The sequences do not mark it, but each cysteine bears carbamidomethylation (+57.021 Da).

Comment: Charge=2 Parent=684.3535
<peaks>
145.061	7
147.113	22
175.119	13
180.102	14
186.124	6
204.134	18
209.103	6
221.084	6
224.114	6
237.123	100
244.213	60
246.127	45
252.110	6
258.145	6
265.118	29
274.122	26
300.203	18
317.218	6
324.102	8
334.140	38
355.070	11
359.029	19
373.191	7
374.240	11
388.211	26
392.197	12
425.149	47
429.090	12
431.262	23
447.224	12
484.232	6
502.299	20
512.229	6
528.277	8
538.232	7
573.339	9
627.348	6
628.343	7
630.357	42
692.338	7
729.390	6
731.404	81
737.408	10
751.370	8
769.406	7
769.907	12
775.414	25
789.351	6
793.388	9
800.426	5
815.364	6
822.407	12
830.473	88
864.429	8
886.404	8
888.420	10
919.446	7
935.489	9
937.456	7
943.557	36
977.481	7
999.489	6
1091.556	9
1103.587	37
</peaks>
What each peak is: y1 at 147.11, y2 at 204.13, y3 at 317.22, y4 at 374.24, y5 at 431.26, y6 at 502.30, y7 at 573.34, y8 at 630.36, y9 at 731.40, y10 at 830.47, y11 at 943.56, y12 at 1103.59, b2 at 265.12, b3 at 425.15, b4 at 538.23, y2-18 at 186.12, a2 at 237.12, internal CI-28 at 246.13, internal VTG at 258.15, internal CI at 274.12, internal YC at 324.10, internal CIV at 373.19
Best hit: TYCIVTGAAGGIGK
Certainty: near certain, 99%
Other candidates: none found
Chemical formula: C59H98N16O19S
Matched intensity: 58%
Bond coverage: 12 of 13
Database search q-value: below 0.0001
Protein match: Short chain dehydrogenase family protein (EHI_165070, C4M1Y9)
Species: Entamoeba histolytica
Observed mass: 1366.692 Da
Order not shown by the fragments: T1-Y2

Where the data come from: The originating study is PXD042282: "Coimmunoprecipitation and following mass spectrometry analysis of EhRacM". Organism(s): Entamoeba histolytica HM-1:IMSS. Experimental condition: strain: HM-1:IMSS; material: trophozoites; genotype: empty vector (pEhEx-HA mock); treatment: DSP crosslinking; medium: BIS medium; extract: anti-HA co-immunoprecipitation eluate. enzyme=trypsin. Instrument = Orbitrap Fusion Lumos.